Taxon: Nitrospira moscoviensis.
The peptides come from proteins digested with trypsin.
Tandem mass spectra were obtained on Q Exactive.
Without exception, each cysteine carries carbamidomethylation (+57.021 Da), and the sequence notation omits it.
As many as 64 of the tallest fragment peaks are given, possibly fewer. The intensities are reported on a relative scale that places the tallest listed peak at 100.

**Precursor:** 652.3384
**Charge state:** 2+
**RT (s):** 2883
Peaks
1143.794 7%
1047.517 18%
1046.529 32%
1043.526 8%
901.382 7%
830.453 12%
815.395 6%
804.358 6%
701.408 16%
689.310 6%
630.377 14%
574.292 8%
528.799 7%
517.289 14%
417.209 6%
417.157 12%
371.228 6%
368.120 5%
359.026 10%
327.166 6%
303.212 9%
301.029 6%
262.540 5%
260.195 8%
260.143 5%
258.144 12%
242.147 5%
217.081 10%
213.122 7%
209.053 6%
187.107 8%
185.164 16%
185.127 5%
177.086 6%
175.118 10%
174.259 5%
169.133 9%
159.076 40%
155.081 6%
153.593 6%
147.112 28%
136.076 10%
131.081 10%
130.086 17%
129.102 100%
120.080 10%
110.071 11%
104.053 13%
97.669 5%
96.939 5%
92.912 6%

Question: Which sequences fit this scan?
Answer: TGVSEEALQEIK
Assignment confidence: 0.99

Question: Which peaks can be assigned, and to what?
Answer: 147.112 y(1), 260.195 y(2), 517.289 y(4), 630.377 y(5), 701.408 y(6), 830.453 y(7), 1046.529 y(9), 159.076 b(2), 258.144 b(3), 129.102 y(1)-18, 130.086 y(1)-17, 371.228 y(3)-18, 327.166 b(4)-18, 131.081 a(2), 417.157 internal SEEA